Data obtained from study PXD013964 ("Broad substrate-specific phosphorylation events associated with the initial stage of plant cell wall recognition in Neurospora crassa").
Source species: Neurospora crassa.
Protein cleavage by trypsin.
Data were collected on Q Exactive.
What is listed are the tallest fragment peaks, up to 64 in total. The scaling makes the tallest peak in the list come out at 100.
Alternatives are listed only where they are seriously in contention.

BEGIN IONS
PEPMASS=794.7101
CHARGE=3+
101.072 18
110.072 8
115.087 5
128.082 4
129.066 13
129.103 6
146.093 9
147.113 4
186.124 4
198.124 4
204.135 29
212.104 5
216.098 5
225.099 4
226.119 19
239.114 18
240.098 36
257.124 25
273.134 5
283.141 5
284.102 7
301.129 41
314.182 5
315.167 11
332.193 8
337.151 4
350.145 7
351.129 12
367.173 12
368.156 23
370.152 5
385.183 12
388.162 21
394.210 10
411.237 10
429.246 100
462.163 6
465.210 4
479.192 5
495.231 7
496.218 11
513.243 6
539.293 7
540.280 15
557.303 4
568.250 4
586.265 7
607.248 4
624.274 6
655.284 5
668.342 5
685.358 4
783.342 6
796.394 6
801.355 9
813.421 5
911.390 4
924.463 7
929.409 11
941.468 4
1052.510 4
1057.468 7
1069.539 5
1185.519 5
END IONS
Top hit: YHSPTSQQQQQQQQQQPQGK (99%)
Modifications: none
Monoisotopic mass: 2381.1108 Da
Precursor error: -1.0 ppm
Matched intensity: 70%
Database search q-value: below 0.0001
From protein: Peptidyl-prolyl cis-trans isomerase ssp-1 (ssp-1, O60045)
Organism: Neurospora crassa
Identified fragments:
- 101.072: imm Q
- 110.072: imm H
- 129.103: y1-H2O
- 147.113: y1
- 186.124: y2-H2O
- 198.124: internal QP-CO
- 204.135: y2
- 216.098: internal SQ
- 225.099: internal HS
- 226.119: internal QP
- 257.124: internal QQ
- 273.134: a2
- 283.141: internal PQG
- 301.129: b2
- 314.182: y3-H2O
- 315.167: y3-NH3
- 332.193: y3
- 337.151: b6++
- 370.152: b3-H2O
- 385.183: internal QQQ
- 388.162: b3
- 411.237: y4-H2O
- 429.246: y4
- 465.210: b8++
- 513.243: internal QQQQ
- 540.280: y5-NH3
- 557.303: y5
- 568.250: b5-H2O
- 586.265: b5
- 655.284: b6-H2O
- 668.342: y6-NH3
- 685.358: y6
- 783.342: b7-H2O
- 796.394: y7-NH3
- 801.355: b7
- 813.421: y7
- 911.390: b8-H2O
- 924.463: y8-NH3
- 929.409: b8
- 941.468: y8
- 1052.510: y9-NH3
- 1057.468: b9
- 1069.539: y9
- 1185.519: b10